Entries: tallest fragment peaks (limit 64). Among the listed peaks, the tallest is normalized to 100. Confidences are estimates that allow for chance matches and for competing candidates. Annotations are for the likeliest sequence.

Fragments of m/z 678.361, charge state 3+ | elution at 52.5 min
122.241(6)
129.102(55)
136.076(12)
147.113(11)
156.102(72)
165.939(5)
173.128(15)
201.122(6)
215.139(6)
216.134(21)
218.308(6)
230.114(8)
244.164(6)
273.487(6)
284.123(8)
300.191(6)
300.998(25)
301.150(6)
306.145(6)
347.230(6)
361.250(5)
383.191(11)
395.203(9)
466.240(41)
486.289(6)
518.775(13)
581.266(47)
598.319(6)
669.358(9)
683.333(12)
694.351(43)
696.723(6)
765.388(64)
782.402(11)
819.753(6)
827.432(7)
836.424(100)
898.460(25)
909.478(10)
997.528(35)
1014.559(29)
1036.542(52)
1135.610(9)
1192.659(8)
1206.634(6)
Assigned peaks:
- y3 +GYR, 395.203
- y4 +A, 466.240
- y5 +D, 581.266
- y6 +I, 694.351
- y7 +A, 765.388
- y8 +A, 836.424
- y9 +K(lac), 1036.542
- y9++, 518.775
- y10 +V, 1135.610
- y17++, 909.478
- b2 +SK, 216.134
- b6, 598.319
- b8 +TQ, 827.432
- b9 +A, 898.460
- b10 +V, 997.528
- int(VT-CO), 173.128
- int(VT), 201.122
- int(TQ), 230.114
- int(PGE), 284.123
- int(VK(lac)), 300.191
- int(TQA), 301.150
- int(PGEV), 383.191
- immonium Y, 136.076
Proposed peptide: SKPGEVTQAVK(lac)AAIDAGYR
Confidence: 90%
Formula: C88H145N25O30
Calculated monoisotopic mass: 2032.0589 Da
Share of listed intensity explained: 64%
Bonds covered: 11 of 18
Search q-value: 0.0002
Precursor neutral mass: 2032.061 Da
Stretches of unproven order: S1-K2, P3-V6, T7-Q8, G17-R19

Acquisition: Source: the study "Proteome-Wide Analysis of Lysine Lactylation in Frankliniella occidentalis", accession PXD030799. Sample organism: Frankliniella sp. BIOUG14947-G11. Sample conditions: material: whole insect; extract: anti-lactyllysine immunoaffinity enrichment. Cleavage enzyme: trypsin. Instrument used: Q Exactive HF. Fragmentation used: HCD.